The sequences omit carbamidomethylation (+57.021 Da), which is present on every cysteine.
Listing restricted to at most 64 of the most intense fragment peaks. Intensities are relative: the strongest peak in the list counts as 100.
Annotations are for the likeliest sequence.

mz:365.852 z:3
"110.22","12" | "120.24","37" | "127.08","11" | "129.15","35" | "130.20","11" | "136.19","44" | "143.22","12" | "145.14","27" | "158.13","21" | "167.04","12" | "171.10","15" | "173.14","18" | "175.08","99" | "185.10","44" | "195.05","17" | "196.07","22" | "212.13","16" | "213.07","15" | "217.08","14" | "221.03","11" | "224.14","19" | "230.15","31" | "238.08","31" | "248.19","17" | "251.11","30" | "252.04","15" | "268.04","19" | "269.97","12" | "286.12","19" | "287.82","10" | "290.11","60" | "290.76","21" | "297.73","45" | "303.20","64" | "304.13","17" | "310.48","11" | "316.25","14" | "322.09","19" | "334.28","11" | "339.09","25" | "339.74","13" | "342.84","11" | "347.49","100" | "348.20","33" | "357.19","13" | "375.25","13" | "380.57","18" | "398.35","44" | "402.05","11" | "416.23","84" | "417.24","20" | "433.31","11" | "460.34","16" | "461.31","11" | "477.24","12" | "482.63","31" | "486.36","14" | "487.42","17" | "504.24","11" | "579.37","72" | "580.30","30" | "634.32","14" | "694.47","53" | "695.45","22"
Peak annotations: y1+ = 175.08 | y2+ = 303.20 | y3+ = 416.23 | y4+ = 579.37 | y4++ = 290.11 | y5+ = 694.47 | y5++ = 347.49 | y6++ = 398.35 | b2+ = 230.15 | y1-NH3+ = 158.13 | immonium Y = 136.19 | y3+ isotope = 417.24 | y4+ isotope = 580.30 | y5+ isotope = 695.45
Peptide candidates:
1. DNATDYIKR (99%)
Modified residues: none | Theoretical neutral mass: 1094.5356 Da | Explained intensity: 45% | Bond coverage: 7 of 8 | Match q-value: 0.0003 | Order not fixed by the main ion series: D1-N2

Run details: Sample organism: Methylorubrum extorquens PA1. The sample: strain: PA1; material: bacterial cells. The digesting enzyme was trypsin. Precursors were fragmented using HCD; instrument: Orbitrap Fusion. Fragment m/z values are accurate only to about 0.5.